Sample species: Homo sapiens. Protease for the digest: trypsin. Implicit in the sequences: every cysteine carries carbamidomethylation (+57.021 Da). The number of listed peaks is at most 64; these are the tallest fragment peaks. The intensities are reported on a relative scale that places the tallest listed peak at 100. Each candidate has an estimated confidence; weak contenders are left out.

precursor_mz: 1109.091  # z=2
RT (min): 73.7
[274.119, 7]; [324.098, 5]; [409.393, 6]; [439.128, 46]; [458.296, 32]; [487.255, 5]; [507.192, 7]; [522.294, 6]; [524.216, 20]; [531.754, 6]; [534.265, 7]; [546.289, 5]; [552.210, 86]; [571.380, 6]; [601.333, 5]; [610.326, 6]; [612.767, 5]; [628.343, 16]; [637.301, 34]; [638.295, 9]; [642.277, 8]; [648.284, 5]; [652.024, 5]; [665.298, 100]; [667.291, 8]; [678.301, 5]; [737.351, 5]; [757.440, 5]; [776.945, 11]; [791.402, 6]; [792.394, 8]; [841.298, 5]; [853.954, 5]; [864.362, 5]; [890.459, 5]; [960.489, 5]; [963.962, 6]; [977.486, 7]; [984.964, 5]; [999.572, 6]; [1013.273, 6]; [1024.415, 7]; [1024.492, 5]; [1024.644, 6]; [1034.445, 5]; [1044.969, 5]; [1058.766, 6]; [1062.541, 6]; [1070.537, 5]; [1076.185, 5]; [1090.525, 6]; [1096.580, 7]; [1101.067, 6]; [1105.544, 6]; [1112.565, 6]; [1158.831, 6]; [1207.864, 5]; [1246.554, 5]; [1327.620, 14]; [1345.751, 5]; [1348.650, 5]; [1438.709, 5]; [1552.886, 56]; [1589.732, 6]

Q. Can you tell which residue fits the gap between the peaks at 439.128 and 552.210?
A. The difference is 113.082, which corresponds to leucine or isoleucine (L/I), residue mass 113.084.

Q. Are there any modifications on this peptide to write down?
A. No, there is none to report.

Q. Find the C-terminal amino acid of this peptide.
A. Residue: lysine (K).

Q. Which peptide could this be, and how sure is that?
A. CYDIIPETLLELGEIPTLK (confidence 99%)

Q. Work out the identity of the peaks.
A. [(324.098, "b2"), (439.128, "b3"), (458.296, "y4"), (524.216, "a4"), (552.210, "b4"), (571.380, "y5"), (637.301, "a5"), (665.298, "b5"), (757.440, "y7"), (776.945, "y14²⁺"), (999.572, "y9"), (1552.886, "y14")]
Probably mixed in: DLYANTVLSGGTTMYPGIADR [z=2] - y6 628.343, y7 791.402, b8 890.459, b9 977.486